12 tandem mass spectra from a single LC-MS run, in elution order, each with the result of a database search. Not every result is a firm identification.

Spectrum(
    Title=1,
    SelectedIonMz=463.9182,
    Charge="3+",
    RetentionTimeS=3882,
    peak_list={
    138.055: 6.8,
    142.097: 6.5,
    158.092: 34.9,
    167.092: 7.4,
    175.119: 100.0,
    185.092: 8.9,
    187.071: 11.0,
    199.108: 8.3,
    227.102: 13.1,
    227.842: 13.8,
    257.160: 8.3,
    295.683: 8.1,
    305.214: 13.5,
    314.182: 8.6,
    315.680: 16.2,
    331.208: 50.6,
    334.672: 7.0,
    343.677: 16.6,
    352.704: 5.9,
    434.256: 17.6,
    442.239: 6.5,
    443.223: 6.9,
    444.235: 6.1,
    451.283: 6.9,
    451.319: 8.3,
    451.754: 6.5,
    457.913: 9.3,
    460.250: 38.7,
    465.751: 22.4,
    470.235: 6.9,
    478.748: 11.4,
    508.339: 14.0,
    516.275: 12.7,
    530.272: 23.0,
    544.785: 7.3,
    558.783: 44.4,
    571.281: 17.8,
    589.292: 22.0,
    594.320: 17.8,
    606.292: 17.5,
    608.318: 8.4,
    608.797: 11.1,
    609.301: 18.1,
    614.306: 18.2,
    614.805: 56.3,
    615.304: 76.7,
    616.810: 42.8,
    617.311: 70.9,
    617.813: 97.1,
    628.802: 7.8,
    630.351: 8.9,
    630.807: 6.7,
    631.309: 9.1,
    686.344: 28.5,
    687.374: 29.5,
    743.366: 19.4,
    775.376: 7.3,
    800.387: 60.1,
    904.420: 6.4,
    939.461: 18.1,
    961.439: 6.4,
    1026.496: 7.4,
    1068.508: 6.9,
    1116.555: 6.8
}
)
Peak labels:
158.092: y1-NH3
175.119: y1
187.071: int(EG)
199.108: int(PE-CO)
227.102: int(PE)
257.160: y2-NH3
295.683: b2 2+
305.214: tag ion
314.182: y3-NH3
315.680: b3-NH3 2+
331.208: y3
334.672: y6-H2O 2+
343.677: y6 2+
352.704: b4 2+
434.256: b1
442.239: y4-H2O
443.223: y4-NH3
457.913: p-H2O 3+
460.250: y4
465.751: b6 2+
470.235: y9-NH3 2+
478.748: y9 2+
530.272: b7 2+
558.783: b8 2+
571.281: y5-H2O
589.292: y5
608.318: b9 2+
630.351: b3-NH3
686.344: y6
687.374: b4-NH3
743.366: y7
800.387: y8
939.461: y9-NH3
1116.555: b8
Leading candidate: (tmtpro)-ERGGPEEGVR, 99%

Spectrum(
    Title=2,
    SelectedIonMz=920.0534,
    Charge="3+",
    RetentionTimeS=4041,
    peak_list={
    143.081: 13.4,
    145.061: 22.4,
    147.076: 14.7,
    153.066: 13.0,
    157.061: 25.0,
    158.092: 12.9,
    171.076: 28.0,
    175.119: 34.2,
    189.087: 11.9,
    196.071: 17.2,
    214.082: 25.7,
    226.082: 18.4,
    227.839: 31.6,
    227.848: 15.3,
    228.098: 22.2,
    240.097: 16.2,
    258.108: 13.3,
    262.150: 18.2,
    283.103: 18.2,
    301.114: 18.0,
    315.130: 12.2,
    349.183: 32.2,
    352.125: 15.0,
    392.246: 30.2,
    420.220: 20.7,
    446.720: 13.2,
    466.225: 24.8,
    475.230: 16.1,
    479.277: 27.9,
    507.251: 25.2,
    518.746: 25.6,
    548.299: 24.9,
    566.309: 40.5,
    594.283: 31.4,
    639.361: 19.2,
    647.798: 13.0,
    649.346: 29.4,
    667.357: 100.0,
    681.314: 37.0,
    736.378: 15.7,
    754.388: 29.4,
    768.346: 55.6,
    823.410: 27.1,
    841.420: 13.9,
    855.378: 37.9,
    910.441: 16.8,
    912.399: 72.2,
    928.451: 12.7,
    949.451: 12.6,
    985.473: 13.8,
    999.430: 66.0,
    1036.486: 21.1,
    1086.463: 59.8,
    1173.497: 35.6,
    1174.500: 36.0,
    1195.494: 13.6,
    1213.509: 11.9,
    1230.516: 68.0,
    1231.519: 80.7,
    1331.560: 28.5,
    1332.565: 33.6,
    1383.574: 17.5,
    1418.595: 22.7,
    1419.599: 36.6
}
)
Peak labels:
145.061: int(SG)
158.092: y1-NH3
171.076: int(ST-H2O)
175.119: y1
189.087: int(ST)
262.150: y2
349.183: y3
392.246: b1
420.220: y4
479.277: b2
507.251: y5
548.299: b3-H2O
566.309: b3
594.283: y6
639.361: a4
649.346: b4-H2O
667.357: b4
681.314: y7
736.378: b5-H2O
754.388: b5
768.346: y8
823.410: b6-H2O
841.420: b6
855.378: y9
910.441: b7-H2O
912.399: y10
928.451: b7
985.473: b8
999.430: y11
1086.463: y12
1173.497: y13
1174.500: y13 M+1
1230.516: y14
1231.519: y14 M+1
1331.560: y15
1332.565: y15 M+1
1418.595: y16
1419.599: y16 M+1
Leading candidate: (tmtpro)-SSSTSSSGS(ph)STSTGSSSGSSSSSASSR, 55%; else (tmtpro)-SSSTSSSGSS(ph)TSTGSSSGSSSSSASSR, 30%; else (tmtpro)-SSSTSSSGSST(ph)STGSSSGSSSSSASSR, 10%
The site of the modification is ambiguous.

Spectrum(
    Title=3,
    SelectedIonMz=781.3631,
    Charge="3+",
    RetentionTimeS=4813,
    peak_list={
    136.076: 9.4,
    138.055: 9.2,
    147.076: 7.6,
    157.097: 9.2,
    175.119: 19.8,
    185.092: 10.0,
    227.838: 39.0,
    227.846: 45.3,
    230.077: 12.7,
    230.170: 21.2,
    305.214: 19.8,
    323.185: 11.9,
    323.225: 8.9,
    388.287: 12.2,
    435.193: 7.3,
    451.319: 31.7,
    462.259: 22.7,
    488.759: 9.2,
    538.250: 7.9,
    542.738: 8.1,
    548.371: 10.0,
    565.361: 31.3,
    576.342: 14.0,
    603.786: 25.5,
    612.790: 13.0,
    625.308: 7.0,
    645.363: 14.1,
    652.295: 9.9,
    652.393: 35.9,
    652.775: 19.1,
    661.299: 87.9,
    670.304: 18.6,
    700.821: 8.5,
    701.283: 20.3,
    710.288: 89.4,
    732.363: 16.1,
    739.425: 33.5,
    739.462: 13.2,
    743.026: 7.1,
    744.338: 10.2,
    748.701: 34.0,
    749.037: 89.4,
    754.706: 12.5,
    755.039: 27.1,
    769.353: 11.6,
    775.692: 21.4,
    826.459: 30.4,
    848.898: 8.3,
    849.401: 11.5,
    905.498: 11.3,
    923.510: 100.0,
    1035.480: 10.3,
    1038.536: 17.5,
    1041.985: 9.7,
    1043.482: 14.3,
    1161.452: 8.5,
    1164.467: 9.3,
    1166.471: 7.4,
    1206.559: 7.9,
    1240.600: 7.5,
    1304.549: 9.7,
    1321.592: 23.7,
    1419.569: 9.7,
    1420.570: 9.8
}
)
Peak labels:
157.097: int(PS-CO)
185.092: int(PS)
305.214: tag ion
323.185: b3-H3PO4 2+
435.193: b5-H2O 2+
451.319: y1
462.259: y6 2+
542.738: b7-H2O 2+
565.361: y2
576.342: b2
603.786: b9-H3PO4 2+
645.363: b3-H3PO4
652.393: y3
652.775: b9 2+
661.299: b10-H3PO4 2+
701.283: b10-H2O 2+
710.288: b10 2+
739.425: y4
748.701: p-H3PO4 3+
749.037: p-H3PO4 3+ M+1
775.692: p-NH3 3+
826.459: y5
905.498: y6-H2O
923.510: y6
1038.536: y7
1206.559: b9-H3PO4
1240.600: y9
1304.549: b9
1321.592: b10-H3PO4
1419.569: b10
1420.570: b10 M+1
Leading candidate: (tmtpro)-RDS(ph)GSSQSDDPSSSNK(tmtpro), 80%; else (tmtpro)-RDSGSS(ph)QSDDPSSSNK(tmtpro), 10%; else (tmtpro)-RDSGS(ph)SQSDDPSSSNK(tmtpro), 10%
The site of the modification is ambiguous.

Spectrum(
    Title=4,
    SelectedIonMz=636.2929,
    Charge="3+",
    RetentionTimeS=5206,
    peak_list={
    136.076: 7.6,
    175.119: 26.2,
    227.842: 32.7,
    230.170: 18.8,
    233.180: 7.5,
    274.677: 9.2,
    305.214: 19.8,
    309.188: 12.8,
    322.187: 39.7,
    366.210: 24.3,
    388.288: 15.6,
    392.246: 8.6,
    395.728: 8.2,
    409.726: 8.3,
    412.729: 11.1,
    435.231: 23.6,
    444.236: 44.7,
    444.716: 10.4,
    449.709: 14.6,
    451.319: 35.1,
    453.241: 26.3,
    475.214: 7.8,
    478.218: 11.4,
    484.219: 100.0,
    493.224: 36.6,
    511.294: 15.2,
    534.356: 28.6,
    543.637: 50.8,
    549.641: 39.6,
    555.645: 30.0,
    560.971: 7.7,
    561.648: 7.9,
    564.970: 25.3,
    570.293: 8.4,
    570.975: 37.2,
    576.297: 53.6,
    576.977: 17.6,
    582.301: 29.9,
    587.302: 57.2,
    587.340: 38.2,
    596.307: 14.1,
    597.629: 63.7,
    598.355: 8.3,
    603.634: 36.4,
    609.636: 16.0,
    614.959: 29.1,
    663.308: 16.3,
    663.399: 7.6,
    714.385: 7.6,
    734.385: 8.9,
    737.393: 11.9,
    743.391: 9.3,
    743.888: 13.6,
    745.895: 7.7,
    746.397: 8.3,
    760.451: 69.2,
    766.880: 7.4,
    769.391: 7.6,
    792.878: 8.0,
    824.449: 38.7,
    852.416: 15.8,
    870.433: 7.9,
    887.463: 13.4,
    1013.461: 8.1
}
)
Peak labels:
274.677: b2 2+
305.214: tag ion
309.188: b3-H3PO4 2+
366.210: b4-H3PO4 2+
392.246: b1
409.726: b5-H3PO4 2+
412.729: y4 2+
449.709: b5-H2O 2+
451.319: y1
493.224: b6-H3PO4 2+
534.356: y2-CH4SO
598.355: y2
603.634: p-H3PO4 3+
614.959: p-CH4SO 3+
663.399: y3-CH4SO
760.451: y4-CH4SO
824.449: y4
Leading candidate: (tmtpro)-SRS(ph)NSS(ph)PEM(ox)K(tmtpro), 50%; else (tmtpro)-SRS(ph)NS(ph)SPEM(ox)K(tmtpro), 45%
The site of the modification is ambiguous.

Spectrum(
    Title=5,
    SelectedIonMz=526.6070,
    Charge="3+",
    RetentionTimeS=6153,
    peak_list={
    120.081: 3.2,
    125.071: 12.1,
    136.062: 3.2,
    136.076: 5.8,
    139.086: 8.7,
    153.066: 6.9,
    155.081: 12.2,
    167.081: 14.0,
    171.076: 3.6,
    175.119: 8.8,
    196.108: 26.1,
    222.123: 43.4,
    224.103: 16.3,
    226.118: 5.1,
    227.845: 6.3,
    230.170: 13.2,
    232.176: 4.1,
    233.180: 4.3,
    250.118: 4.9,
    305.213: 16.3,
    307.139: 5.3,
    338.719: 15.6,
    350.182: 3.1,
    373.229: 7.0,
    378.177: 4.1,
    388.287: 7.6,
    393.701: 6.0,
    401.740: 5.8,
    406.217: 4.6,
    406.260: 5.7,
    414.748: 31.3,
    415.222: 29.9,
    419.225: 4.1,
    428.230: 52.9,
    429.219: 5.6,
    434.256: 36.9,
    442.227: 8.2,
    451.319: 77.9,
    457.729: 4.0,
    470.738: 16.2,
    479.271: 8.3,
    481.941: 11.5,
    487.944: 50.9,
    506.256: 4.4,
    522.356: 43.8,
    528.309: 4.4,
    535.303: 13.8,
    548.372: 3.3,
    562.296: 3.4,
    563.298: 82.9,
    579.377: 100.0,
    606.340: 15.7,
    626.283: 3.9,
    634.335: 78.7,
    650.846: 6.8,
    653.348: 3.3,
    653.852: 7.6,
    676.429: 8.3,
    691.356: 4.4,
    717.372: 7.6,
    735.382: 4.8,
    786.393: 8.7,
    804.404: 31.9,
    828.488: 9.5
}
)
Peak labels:
155.081: int(PG)
226.118: int(PGA)
305.213: tag ion
338.719: y4 2+
373.229: y5-H3PO4 2+
406.260: a1
434.256: b1
451.319: y1
522.356: y2
535.303: a2
563.298: b2
579.377: y3
606.340: a3
634.335: b3
676.429: y4
717.372: b4-H2O
735.382: b4
804.404: b5-H3PO4
Leading candidate: (tmtpro)-EEATS(ph)PGAK(tmtpro), 99%

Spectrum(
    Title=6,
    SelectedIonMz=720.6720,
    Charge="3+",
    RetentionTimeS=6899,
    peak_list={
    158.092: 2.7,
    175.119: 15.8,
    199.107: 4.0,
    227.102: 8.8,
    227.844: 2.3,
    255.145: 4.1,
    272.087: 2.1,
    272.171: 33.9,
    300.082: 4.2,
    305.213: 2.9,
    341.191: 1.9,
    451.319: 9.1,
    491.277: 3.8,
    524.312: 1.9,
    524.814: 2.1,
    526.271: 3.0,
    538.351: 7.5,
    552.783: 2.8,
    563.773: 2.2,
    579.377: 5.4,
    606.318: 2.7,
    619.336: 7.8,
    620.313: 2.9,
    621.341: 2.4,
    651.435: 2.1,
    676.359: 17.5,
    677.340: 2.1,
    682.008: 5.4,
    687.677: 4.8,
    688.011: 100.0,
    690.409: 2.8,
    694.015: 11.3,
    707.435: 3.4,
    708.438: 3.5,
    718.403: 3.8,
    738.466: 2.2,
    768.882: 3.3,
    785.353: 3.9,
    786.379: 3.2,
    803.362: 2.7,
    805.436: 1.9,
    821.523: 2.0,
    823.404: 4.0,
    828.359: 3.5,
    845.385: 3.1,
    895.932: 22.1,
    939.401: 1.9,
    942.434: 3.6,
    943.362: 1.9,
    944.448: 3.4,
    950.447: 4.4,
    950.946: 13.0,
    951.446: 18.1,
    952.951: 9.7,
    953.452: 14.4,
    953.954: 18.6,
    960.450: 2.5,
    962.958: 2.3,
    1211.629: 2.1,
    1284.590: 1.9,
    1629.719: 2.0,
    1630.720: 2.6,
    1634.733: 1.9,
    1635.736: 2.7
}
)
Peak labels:
305.213: tag ion
451.319: y1
538.351: y2
651.435: y3
677.340: b3
688.011: p-H3PO4 3+
738.466: y4
939.401: b5
Leading candidate: (tmtpro)-EENM(ox)DTS(ph)NTSISK(tmtpro), 45%; else (tmtpro)-EENM(ox)DTSNT(ph)SISK(tmtpro), 25%; else (tmtpro)-EENM(ox)DT(ph)SNTSISK(tmtpro), 25%
The site of the modification is ambiguous.

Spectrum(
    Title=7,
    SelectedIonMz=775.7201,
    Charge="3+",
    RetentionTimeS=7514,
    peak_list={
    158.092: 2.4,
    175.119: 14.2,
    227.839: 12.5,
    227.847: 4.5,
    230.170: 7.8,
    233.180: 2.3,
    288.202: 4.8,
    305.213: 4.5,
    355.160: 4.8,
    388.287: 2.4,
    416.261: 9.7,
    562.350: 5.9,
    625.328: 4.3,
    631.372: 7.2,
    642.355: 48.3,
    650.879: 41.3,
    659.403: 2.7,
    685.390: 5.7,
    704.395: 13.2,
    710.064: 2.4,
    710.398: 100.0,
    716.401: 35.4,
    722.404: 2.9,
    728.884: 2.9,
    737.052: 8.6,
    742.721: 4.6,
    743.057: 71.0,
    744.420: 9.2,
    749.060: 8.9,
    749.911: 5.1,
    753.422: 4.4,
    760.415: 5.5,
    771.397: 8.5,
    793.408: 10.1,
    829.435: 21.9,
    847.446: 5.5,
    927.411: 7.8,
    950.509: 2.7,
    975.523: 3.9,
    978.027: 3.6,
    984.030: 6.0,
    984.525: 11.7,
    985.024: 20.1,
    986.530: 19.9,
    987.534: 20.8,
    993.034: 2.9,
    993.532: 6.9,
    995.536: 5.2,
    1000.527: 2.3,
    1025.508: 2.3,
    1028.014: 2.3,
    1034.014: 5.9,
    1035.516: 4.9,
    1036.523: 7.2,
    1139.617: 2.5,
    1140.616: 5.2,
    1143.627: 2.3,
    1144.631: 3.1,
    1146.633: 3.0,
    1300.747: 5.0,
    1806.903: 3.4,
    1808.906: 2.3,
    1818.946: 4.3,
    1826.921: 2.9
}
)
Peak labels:
158.092: y1-NH3
175.119: y1
288.202: y2
305.213: tag ion
355.160: int(PEQ)
416.261: y3
562.350: b2
625.328: y5-NH3
631.372: b3-H3PO4
642.355: y5
650.879: y8 2+
659.403: int(PK(tmtpro)E)
685.390: y9-H3PO4 2+
728.884: b7-H3PO4 2+
743.057: p-H3PO4 3+
749.911: y10-H3PO4 2+
760.415: b4-H3PO4
771.397: y6
793.408: b8-H3PO4 2+
927.411: b5-H3PO4
1300.747: y8
Leading candidate: (ac)-SK(tmtpro)S(ph)ES(ph)PK(tmtpro)EPEQLR, 95%

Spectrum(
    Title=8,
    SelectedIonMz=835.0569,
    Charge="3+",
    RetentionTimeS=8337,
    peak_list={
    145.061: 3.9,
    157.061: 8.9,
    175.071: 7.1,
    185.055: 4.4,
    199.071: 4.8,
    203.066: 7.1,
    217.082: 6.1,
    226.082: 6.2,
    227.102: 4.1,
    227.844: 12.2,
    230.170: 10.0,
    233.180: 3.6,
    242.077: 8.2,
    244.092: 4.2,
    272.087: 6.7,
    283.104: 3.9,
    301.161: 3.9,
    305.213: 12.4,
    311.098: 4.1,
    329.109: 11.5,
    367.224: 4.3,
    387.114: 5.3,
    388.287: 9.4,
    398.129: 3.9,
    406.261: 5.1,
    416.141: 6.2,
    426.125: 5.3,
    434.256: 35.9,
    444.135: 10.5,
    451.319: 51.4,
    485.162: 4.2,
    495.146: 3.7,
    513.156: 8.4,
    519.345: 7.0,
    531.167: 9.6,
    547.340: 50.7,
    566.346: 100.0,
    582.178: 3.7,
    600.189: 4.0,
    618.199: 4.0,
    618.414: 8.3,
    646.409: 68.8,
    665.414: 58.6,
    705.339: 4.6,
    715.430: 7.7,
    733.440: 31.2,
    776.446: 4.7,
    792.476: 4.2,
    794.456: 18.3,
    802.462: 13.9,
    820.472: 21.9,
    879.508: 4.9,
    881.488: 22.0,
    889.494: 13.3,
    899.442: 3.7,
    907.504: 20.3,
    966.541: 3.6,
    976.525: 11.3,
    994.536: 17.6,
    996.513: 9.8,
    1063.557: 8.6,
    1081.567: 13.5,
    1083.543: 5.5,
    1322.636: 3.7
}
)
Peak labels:
145.061: int(SG)
157.061: int(SS-H2O)
175.071: int(SS)
185.055: int(DS-H2O)
199.071: int(SE-H2O)
203.066: int(DS)
217.082: int(SE)
305.213: tag ion
406.261: a1
434.256: b1
451.319: y1
519.345: a2
547.340: b2
566.346: y2
618.414: a3
646.409: b3
665.414: y3
715.430: b4-H2O
733.440: b4
776.446: y4-H2O
792.476: a5
794.456: y4
802.462: b5-H2O
820.472: b5
879.508: a6
881.488: y5
889.494: b6-H2O
907.504: b6
966.541: a7
976.525: b7-H2O
994.536: b7
996.513: y6
1063.557: b8-H2O
1081.567: b8
1083.543: y7
1322.636: b11-H3PO4
Leading candidate: (tmtpro)-ELVSSSSSGS(ph)DSDSEVDK(tmtpro), 90%

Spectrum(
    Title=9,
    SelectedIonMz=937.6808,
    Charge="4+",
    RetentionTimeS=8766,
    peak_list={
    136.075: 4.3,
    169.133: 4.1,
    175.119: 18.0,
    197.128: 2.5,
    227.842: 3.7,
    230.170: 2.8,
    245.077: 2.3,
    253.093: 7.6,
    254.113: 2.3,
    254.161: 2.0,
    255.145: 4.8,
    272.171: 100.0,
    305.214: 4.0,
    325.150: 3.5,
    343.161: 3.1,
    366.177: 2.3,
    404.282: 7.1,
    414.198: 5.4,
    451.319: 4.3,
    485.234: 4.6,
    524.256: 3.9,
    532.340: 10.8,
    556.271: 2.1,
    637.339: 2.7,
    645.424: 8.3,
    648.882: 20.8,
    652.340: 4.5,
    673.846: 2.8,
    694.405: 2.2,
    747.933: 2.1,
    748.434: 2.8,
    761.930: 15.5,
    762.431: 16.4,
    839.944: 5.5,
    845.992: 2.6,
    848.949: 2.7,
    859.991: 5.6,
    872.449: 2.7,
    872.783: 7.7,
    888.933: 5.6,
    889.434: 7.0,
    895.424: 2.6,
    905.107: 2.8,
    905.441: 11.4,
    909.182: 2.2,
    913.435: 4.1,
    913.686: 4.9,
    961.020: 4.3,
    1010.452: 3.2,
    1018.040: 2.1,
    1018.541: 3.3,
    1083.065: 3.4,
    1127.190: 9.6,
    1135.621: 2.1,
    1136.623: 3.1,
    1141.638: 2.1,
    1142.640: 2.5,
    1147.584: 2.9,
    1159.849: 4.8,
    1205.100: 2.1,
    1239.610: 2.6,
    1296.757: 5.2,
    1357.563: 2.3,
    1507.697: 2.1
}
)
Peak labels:
136.075: imm Y
169.133: int(PV-CO)
175.119: y1
197.128: int(PV)
245.077: int(ED)
253.093: int(HD)
254.161: y2-H2O
255.145: y2-NH3
272.171: y2
305.214: tag ion
366.177: int(IHD)
404.282: b1
524.256: y4
532.340: b2
637.339: y5
645.424: b3
648.882: b9 2+
652.340: int(PVSRPD)
761.930: b11 2+
762.431: b11 2+ M+1
859.991: b13 2+
895.424: y7
961.020: b15 2+
1010.452: y8
1018.040: b16 2+
1018.541: b16 2+ M+1
1296.757: b9
1357.563: y11-H3PO4
Leading candidate: (tmtpro)-VQIPVSRPDPEPVSDNEEDS(ph)YDEEIHDPR, 90%; else (tmtpro)-VQIPVSRPDPEPVSDNEEDSY(ph)DEEIHDPR, 5%
The site of the modification is ambiguous.

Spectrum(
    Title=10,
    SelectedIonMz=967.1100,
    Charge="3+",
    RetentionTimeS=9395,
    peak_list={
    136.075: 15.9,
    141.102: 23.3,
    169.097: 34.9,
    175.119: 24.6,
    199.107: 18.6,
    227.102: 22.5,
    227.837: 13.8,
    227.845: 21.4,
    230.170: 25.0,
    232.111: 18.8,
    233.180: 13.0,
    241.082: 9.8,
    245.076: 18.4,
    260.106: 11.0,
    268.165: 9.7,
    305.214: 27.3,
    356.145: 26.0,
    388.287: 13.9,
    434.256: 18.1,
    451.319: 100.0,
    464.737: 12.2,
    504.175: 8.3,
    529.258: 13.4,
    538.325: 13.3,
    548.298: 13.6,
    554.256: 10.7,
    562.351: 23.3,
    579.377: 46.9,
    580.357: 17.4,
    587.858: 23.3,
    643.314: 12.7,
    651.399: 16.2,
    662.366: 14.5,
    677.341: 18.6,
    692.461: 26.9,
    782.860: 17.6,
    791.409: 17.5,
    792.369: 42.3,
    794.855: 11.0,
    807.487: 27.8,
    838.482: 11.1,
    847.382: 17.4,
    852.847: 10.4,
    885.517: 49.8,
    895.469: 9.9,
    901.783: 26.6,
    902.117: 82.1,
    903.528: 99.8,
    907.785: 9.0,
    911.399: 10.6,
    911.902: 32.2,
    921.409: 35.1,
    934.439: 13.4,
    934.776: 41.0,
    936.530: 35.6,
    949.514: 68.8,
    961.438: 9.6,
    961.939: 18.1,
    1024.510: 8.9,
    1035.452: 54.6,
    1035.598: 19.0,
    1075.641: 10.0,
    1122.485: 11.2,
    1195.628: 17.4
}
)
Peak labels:
305.214: tag ion
434.256: b1
451.319: y1
504.175: int(C(cam)VED)
548.298: b2
562.351: y2-NH3
579.377: y2
677.341: b3
692.461: y3
792.369: b4
807.487: y4
921.409: b5
936.530: y5
961.438: p-NH3 3+
1035.452: b6
1035.598: y6
1122.485: b7
1195.628: y7
Leading candidate: (tmtpro)-ENEDENSS(ph)STNLC(cam)VEDLQK(tmtpro), 45%; else (tmtpro)-ENEDENSSS(ph)TNLC(cam)VEDLQK(tmtpro), 35%; else (tmtpro)-ENEDENSSST(ph)NLC(cam)VEDLQK(tmtpro), 15%
The site of the modification is ambiguous.
Probable second peptide in the scan: (tmtpro)-ELDEHELDYDEEVPEEPAPAVQEDEAEK(tmtpro) [z=4] - y2 580.357, y3 651.399, b3 662.366, b4 791.409, y5 895.469, y6 1024.510

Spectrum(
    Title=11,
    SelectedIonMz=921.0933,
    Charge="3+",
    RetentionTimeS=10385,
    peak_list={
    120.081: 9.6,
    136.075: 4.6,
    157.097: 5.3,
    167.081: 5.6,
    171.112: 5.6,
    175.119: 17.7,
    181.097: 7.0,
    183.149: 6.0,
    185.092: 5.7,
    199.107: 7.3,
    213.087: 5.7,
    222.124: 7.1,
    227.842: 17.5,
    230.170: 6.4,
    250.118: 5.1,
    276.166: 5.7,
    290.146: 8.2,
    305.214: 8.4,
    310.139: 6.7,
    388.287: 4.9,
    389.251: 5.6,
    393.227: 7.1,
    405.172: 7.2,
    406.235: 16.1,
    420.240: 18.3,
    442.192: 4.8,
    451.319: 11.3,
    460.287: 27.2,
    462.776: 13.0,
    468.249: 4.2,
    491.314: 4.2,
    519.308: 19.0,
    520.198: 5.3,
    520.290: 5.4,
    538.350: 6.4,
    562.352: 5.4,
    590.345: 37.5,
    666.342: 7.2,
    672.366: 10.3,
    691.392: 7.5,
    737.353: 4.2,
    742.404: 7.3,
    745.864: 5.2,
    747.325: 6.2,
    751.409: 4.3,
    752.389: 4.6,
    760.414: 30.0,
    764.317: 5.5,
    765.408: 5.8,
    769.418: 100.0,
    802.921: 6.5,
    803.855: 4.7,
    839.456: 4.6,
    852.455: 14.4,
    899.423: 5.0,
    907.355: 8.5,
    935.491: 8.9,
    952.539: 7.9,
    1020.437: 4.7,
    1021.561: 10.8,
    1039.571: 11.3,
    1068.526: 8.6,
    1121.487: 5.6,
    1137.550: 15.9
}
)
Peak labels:
157.097: int(SP-CO)
167.081: int(SP-H2O)
171.112: int(VA)
175.119: y1
181.097: int(PT-H2O)
185.092: int(SP)
199.107: int(PT)
213.087: int(PD)
276.166: y2
305.214: tag ion
310.139: int(PPD)
389.251: y3
420.240: b1
442.192: int(PTEN)
460.287: y4
491.314: a2
519.308: b2
562.352: a3
590.345: b3
672.366: y6
691.392: b4
751.409: y7-H2O
752.389: y7-NH3
760.414: b5-H3PO4
769.418: y7
803.855: y14 2+
852.455: y8-H3PO4
1068.526: b7
1137.550: b8-H2O
Leading candidate: (tmtpro)-DVATS(ph)PISPTENNTT(ph)PPDALTR, 75%; else (tmtpro)-DVATS(ph)PIS(ph)PTENNTTPPDALTR, 15%
The site of the modification is ambiguous.

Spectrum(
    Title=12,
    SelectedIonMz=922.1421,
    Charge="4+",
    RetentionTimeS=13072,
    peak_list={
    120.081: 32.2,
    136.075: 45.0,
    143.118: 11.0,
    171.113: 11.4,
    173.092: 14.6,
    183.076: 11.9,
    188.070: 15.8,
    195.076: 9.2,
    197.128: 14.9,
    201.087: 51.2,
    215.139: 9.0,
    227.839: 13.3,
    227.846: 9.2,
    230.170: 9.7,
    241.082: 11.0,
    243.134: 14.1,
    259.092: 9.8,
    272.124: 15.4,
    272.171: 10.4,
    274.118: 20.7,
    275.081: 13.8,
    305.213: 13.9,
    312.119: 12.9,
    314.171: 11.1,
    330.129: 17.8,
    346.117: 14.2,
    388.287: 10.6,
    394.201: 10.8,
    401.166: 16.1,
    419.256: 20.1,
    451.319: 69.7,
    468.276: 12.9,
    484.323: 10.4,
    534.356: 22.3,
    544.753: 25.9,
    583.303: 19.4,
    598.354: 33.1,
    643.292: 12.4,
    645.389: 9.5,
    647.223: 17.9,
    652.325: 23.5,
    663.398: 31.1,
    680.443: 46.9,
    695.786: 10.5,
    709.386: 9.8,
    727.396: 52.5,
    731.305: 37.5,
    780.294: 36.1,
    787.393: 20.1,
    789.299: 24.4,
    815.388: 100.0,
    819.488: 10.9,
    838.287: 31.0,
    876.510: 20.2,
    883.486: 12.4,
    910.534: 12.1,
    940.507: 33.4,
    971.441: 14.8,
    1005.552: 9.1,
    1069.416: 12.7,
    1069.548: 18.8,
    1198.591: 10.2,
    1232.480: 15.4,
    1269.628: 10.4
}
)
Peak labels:
136.075: imm Y
272.124: int(AEA)
305.213: tag ion
312.119: int(EAE-H2O)
314.171: int(AEI)
330.129: int(EAE)
346.117: int(C(cam)NA)
401.166: int(AEAE)
451.319: y1
468.276: b1
534.356: y2-CH4SO
583.303: b2
598.354: y2
652.325: b3-H3PO4
663.398: y3-CH4SO
709.386: y3-H2O
727.396: y3
815.388: b4-H3PO4
819.488: y5-CH4SO
876.510: y6-CH4SO
883.486: y5
940.507: y6
1005.552: y7-CH4SO
1069.416: b6-H3PO4
1069.548: y7
1198.591: y8
1232.480: b7-H3PO4
1269.628: y9
Leading candidate: (tmtpro)-YDS(ph)YSS(ph)YC(cam)NAVAEAEIEAEEGGVEM(ox)K(tmtpro), 45%; else (tmtpro)-YDS(ph)YS(ph)SYC(cam)NAVAEAEIEAEEGGVEM(ox)K(tmtpro), 45%
The site of the modification is ambiguous.

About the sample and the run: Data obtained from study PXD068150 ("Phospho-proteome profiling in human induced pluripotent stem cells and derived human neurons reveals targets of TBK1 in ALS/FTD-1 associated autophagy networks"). The biological material was derived from Homo sapiens. Conditions of this sample: method: TMTpro 18-plex, Orbitrap HCD MS2. Cleaved with trypsin. Method used for fragmentation: HCD.